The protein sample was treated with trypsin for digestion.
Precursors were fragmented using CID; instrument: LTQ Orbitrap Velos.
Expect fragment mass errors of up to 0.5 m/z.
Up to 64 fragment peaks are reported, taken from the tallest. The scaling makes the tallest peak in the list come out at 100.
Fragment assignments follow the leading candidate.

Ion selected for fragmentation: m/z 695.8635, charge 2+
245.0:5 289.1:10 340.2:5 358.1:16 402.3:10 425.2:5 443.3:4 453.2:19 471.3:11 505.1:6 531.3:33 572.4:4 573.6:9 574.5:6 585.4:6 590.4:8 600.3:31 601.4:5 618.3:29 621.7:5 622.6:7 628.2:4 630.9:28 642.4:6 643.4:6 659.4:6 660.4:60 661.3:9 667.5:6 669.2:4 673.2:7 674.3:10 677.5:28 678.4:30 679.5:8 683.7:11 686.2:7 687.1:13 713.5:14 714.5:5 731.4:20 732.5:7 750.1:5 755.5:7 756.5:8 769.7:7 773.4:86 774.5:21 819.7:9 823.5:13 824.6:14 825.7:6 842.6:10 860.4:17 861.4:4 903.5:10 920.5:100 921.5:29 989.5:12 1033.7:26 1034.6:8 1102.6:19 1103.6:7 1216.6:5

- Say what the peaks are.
  289.1  y2 +NR
402.3  y3 +L
531.3  y4 +E
660.4  y5 +E
773.4  y6 +L
920.5  y7 +F
1033.7  y8 +L
245.0  b2 +ED
358.1  b3 +I
471.3  b4 +L
618.3  b5 +F
731.4  b6 +L
860.4  b7 +E
989.5  b8 +E
1102.6  b9 +L
1216.6  b10 +N
642.4  y5-H2O
755.5  y6-H2O
903.5  y7-NH3
340.2  b3-H2O
453.2  b4-H2O
600.3  b5-H2O
713.5  b6-H2O
443.3  a4
687.1  prec-H2O 2+
601.4  b5-H2O iso1
661.3  y5 iso1
714.5  b6-H2O iso1
732.5  b6 iso1
774.5  y6 iso1
861.4  b7 iso1
921.5  y7 iso1
1034.6  y8 iso1
1103.6  b9 iso1

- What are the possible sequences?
  1. EDILFLEELNR: 0.99

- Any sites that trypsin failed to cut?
  Zero.

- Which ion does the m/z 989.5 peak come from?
  The peak at m/z 989.5 comes from b8, that is, the first 8 residues (EDILFLEE), charge 1+.

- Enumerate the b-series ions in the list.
  b2, b3, b4, b5, b6, b7, b8, b9 and b10.

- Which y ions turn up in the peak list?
  y2, y3, y4, y5, y6, y7 and y8.